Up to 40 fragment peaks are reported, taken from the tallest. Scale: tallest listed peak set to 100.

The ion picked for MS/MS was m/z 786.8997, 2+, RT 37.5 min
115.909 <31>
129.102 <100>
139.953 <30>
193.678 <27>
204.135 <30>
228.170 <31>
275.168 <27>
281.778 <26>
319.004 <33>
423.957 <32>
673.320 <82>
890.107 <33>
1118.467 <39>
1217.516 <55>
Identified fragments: 204.135 y2 +GK, 275.168 y3 +A, 1118.467 y10, 1217.516 y11 +V, 673.320 y12++ +K, 228.170 b2 +KV, 129.102 y1-H2O
Candidate: KVKVEDSDSYFAGK (confidence 0.90)
Modifications: none
Theoretical neutral mass: 1571.7831 Da
Share of listed intensity explained: 63%
From protein: DNA ligase (ligA, A0ABN3Z7M8)
Position in protein: 585-598
Protein's organism: Bacillus atrophaeus
Observed mass: 1571.785 Da
Residues the ladder does not order: K1-V2, E5-F11, G13-K14

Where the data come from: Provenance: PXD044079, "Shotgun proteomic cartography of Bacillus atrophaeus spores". Source organism: Bacillus atrophaeus ATCC 9372. The peptides come from proteins digested with trypsin. The mass spectrometer was Q Exactive HF.